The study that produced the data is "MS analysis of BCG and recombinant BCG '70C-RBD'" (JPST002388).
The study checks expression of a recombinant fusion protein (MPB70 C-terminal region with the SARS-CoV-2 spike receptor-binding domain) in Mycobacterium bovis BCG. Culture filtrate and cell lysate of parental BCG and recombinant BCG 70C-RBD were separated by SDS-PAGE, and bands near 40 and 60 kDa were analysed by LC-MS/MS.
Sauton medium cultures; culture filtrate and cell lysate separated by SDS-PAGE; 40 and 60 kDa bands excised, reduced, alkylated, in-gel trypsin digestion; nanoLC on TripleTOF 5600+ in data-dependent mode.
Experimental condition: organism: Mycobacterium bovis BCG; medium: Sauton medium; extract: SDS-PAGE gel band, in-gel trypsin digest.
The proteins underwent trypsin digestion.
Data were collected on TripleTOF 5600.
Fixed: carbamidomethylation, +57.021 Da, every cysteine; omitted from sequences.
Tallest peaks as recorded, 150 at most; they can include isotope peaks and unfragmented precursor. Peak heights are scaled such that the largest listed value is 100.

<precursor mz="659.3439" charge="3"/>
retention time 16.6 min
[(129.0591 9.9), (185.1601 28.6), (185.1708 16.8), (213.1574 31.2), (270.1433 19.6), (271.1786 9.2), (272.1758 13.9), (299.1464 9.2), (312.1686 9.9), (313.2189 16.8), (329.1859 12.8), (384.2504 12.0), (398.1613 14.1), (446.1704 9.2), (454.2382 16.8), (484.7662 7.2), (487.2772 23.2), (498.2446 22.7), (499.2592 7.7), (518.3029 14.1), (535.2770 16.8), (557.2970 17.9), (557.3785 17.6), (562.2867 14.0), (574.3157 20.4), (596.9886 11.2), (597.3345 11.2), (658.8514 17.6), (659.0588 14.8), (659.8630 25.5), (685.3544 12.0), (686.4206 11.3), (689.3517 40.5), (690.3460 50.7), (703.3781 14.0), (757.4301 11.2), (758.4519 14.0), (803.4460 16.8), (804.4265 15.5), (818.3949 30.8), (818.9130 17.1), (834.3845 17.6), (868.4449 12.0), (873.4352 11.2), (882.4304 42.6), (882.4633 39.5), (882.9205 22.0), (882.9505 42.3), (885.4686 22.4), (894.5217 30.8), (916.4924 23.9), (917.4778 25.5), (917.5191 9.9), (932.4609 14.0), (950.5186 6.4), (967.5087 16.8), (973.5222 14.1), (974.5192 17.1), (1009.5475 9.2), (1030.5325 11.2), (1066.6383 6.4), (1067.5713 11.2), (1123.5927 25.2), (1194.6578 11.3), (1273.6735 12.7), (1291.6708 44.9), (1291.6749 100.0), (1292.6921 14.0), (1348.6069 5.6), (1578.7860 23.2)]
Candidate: IVGAGGTEPAGGDHAEVVALR
ID confidence: 90%
Explained intensity: 28%
Cleavages seen: 9 of 20
Precursor neutral mass: 1975.010 Da
Assigned peaks: 557.3785 [y5] | 686.4206 [y6] | 894.5217 [y8] | 1009.5475 [y9] | 1123.5927 [y11] | 562.2867 [y11 2+] | 1291.6749 [y13] | 1578.7860 [y16] | 818.3949 [y17 2+] | 882.4304 [y19 2+] | 213.1574 [b2] | 685.3544 [b8] | 271.1786 [y2-NH3] | 1273.6735 [y13-H2O] | 873.4352 [y19-H2O 2+]